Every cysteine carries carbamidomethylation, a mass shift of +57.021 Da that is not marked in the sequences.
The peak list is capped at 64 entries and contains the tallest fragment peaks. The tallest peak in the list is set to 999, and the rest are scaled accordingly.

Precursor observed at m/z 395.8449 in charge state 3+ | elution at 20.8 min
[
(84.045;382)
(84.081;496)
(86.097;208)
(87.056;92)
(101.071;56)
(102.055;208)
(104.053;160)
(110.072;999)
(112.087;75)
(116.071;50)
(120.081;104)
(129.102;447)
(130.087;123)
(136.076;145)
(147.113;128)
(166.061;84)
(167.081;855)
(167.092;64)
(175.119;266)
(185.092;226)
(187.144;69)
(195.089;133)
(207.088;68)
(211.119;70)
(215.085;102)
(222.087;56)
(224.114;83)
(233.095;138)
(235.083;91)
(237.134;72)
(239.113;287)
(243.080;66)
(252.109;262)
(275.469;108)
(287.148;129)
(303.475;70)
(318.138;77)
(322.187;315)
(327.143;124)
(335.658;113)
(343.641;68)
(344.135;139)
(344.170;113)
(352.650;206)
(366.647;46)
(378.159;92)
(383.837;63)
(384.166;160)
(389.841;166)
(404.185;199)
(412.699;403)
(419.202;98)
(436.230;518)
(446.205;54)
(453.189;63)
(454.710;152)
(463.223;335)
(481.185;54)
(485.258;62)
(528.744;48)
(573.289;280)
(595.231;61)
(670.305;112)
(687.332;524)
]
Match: EMTHNHNFR
Probability correct: 0.99
Modifications: none | Chemical formula: C49H72N18O15S | Monoisotopic mass: 1184.5145 Da | Precursor mass error: -1.4 ppm | Backbone bonds with an ion: 8 of 8 | Protein: Heparin cofactor 2 (SERPIND1, P05546) | Position in protein: 306-314
Explained peaks: 175.119 y1+ | 322.187 y2+ | 436.230 y3+ | 573.289 y4+ | 287.148 y4++ | 687.332 y5+ | 344.170 y5++ | 412.699 y6++ | 275.469 y6+++ | 463.223 y7++ | 528.744 y8++ | 419.202 y3-NH3+ | 670.305 y5-NH3+ | 335.658 y5-NH3++ | 404.185 y6-NH3++ | 454.710 y7-NH3++ | 243.080 b2-H2O+ | 481.185 b4-H2O+ | 595.231 b5-H2O+ | 366.647 b6-H2O++ | 102.055 a1+ | 233.095 a2+ | 389.841 precursor-H2O+++ | 211.119 internal TH-CO | 224.114 internal HN-CO | 239.113 internal TH | 252.109 internal HN | 84.045 Imm-E-H2O | 87.056 Imm-N | 104.053 Imm-M | 110.072 Imm-H | 112.087 Imm-R-NH3 | 120.081 Imm-F

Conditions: The sample was obtained from Homo sapiens. The sample: material: healthy skin; clinical group: healthy volunteer. enzyme=trypsin. Instrument: Q Exactive, HCD.